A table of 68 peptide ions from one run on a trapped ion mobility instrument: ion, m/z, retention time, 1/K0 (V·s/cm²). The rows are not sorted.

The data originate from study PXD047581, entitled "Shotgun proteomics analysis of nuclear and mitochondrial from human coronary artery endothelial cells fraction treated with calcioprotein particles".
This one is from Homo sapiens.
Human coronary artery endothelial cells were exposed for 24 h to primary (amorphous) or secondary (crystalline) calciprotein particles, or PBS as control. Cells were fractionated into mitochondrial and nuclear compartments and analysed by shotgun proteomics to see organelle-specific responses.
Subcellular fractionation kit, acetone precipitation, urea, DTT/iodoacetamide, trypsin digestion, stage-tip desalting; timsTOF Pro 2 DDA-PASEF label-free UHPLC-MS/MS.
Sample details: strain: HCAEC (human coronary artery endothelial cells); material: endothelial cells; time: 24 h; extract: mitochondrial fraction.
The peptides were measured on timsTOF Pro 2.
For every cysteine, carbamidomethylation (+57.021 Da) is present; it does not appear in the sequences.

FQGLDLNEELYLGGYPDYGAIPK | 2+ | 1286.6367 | 48.9 min | 1.306
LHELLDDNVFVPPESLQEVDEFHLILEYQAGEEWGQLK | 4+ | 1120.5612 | 52.1 min | 1.047
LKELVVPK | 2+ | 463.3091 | 13.4 min | 0.812
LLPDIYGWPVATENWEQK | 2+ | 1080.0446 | 48.4 min | 1.194
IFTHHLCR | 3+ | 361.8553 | 7.8 min | 0.715
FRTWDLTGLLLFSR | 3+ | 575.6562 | 50.9 min | 0.871
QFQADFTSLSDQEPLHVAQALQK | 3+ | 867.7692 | 41.6 min | 1.078
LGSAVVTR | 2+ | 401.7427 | 9.6 min | 0.751
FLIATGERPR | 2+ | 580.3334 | 15.7 min | 0.931
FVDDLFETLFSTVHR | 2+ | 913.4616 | 51.6 min | 1.173
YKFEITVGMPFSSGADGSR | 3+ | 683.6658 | 40.3 min | 0.884
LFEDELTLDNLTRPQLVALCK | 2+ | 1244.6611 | 47.0 min | 1.366
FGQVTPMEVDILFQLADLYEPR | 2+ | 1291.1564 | 54.4 min | 1.346
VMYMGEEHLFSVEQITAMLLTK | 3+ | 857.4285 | 52.1 min | 0.953
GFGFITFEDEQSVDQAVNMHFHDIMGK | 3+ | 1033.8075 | 48.4 min | 1.109
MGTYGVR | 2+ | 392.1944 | 9.3 min | 0.715
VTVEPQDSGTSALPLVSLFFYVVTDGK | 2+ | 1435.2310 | 54.6 min | 1.404
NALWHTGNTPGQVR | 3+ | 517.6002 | 14.8 min | 0.818
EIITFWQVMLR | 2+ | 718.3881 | 51.6 min | 0.976
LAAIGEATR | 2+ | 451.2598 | 11.9 min | 0.787
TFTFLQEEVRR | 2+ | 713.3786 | 26.4 min | 0.995
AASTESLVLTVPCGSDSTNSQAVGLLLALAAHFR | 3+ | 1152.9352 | 53.0 min | 1.287
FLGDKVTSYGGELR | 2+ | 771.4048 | 24.3 min | 1.032
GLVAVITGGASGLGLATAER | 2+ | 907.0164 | 44.3 min | 1.101
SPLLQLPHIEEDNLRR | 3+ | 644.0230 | 32.4 min | 0.883
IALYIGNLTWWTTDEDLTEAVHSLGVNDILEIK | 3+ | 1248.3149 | 54.2 min | 1.132
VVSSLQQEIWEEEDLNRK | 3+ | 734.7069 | 31.2 min | 0.954
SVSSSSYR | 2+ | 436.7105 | 7.1 min | 0.760
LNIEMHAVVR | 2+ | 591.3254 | 20.5 min | 0.885
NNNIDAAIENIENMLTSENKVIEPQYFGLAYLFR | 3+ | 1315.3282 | 54.4 min | 1.190
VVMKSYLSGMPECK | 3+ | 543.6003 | 22.0 min | 0.818
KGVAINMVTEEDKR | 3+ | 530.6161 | 12.8 min | 0.823
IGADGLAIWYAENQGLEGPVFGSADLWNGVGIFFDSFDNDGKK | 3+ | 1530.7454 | 54.4 min | 1.238
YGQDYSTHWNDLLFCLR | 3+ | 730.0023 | 44.7 min | 0.880
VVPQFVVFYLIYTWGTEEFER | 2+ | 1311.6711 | 54.6 min | 1.348
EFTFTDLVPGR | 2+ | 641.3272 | 42.2 min | 0.922
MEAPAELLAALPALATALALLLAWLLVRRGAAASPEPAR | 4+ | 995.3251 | 54.9 min | 1.187
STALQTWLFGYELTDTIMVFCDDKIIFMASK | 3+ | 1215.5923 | 54.4 min | 1.178
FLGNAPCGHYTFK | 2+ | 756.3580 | 20.2 min | 1.032
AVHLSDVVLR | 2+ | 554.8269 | 21.6 min | 0.883
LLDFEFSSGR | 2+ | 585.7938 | 35.3 min | 0.870
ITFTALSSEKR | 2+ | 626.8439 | 17.6 min | 0.940
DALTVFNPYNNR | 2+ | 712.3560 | 33.4 min | 0.979
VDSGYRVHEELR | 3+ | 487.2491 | 9.7 min | 0.794
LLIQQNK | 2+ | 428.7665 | 11.1 min | 0.781
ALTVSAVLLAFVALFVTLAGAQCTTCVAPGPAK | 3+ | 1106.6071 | 54.8 min | 1.309
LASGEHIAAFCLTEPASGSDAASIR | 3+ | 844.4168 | 32.8 min | 0.962
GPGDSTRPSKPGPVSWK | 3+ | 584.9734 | 11.1 min | 0.803
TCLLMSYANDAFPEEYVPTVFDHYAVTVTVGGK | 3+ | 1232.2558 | 51.3 min | 1.184
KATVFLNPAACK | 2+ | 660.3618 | 15.6 min | 0.945
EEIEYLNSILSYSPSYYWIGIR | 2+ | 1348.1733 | 52.7 min | 1.347
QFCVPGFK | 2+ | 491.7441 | 28.4 min | 0.823
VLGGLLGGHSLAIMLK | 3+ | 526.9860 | 43.2 min | 0.834
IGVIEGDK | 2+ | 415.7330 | 14.7 min | 0.773
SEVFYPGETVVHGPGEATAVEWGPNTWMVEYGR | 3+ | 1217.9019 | 46.8 min | 1.111
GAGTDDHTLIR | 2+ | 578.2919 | 9.4 min | 0.890
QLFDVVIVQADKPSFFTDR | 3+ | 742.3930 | 46.2 min | 0.993
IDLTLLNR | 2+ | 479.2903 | 32.9 min | 0.820
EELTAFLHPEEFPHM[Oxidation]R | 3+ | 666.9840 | 33.1 min | 0.898
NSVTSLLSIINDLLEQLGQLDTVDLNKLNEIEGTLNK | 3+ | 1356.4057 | 54.7 min | 1.273
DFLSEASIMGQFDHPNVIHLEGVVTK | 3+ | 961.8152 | 48.0 min | 1.086
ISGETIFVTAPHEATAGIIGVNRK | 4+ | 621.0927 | 34.2 min | 0.902
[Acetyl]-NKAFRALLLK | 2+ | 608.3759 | 32.3 min | 0.929
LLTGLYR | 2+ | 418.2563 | 21.3 min | 0.771
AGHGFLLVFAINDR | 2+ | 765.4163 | 42.1 min | 1.060
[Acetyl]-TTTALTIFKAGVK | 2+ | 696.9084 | 34.0 min | 1.019
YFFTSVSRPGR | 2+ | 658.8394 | 19.8 min | 0.946
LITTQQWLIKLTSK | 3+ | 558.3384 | 40.0 min | 0.829